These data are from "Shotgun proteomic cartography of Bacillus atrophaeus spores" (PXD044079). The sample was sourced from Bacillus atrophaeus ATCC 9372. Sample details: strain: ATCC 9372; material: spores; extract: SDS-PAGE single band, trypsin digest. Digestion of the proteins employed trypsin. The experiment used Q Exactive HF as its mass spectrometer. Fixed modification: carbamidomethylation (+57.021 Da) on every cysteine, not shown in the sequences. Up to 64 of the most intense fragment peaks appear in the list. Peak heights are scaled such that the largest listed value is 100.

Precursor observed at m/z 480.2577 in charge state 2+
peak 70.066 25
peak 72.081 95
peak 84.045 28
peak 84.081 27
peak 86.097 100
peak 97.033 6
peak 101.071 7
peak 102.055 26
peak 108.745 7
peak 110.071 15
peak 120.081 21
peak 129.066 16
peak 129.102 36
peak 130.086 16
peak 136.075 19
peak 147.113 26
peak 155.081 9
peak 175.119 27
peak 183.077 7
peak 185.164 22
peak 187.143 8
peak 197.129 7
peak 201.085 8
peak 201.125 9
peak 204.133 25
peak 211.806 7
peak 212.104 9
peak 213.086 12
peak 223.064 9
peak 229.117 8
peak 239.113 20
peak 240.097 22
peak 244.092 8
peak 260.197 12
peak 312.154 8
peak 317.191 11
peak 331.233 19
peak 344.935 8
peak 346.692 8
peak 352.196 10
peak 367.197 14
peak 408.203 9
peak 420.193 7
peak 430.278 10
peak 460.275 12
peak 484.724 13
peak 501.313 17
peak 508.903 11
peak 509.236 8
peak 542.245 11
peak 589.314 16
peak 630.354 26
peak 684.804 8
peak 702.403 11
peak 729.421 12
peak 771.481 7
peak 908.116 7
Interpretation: EQIEEALK
Confidence in the match: 0.99
Share of listed intensity explained: 37%
Cleavages seen: 6 of 7
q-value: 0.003
Peak identities: 84.045 (imm(E-H2O)); 84.081 (imm(K-NH3)); 86.097 (imm(L/I)); 101.071 (imm(Q)); 102.055 (a1); 129.102 (y1-H2O); 130.086 (y1-NH3); 147.113 (y1); 240.097 (b2-H2O); 260.197 (y2); 331.233 (y3); 460.275 (y4); 589.314 (y5); 702.403 (y6)